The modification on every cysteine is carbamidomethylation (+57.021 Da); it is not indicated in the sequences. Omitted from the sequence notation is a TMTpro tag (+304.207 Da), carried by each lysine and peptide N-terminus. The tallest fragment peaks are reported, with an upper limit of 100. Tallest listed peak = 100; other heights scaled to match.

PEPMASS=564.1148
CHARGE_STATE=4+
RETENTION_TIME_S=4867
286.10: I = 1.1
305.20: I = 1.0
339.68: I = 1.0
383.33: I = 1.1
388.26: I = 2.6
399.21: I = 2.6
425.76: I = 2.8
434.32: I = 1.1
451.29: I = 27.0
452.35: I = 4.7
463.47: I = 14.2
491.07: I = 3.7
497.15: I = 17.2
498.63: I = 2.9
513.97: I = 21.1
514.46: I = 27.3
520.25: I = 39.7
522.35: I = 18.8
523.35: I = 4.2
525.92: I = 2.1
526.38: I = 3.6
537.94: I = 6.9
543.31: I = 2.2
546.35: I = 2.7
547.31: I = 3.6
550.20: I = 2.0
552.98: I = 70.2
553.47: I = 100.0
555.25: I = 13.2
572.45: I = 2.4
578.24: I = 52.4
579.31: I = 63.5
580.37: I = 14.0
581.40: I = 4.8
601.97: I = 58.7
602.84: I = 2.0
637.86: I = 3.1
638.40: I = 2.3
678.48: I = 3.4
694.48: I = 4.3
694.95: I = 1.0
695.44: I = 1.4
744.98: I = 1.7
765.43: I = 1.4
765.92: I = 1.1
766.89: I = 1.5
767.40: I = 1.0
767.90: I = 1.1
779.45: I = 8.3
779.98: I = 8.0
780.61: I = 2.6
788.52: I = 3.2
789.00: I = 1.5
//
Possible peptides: {"DKPVILLTSVGAK": "high"}
Formula: C85[13C]21H184N18[15N]6O27 | Calculated mass: 2252.4289 Da | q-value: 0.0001 | From protein: AclJ (KY5_0451, A0A291Q168) | Taxon: Streptomyces formicae | Residues whose order the peaks leave open: D1-L6, T8-S9
Fragment assignments: y1 (451.29) | y2 (522.35) | y3 (579.31) | y4 (678.48) | b6++ (637.86) | b7++ (694.48) | b9++ (788.52) | b9-H2O++ (779.45) | y1 M+1 (452.35) | y2 M+1 (523.35) | y3 M+1 (580.37)

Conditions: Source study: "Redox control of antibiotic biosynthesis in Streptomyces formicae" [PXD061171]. The specimen is from Streptomyces formicae. Recorded for this sample: material: whole-cell biomass; medium: SFM agar; time: 5 days growth. Cleaved with trypsin. Instrument used: Orbitrap Eclipse. Fragmentation used: CID. Fragments were measured at unit resolution, so match them within 0.5 m/z.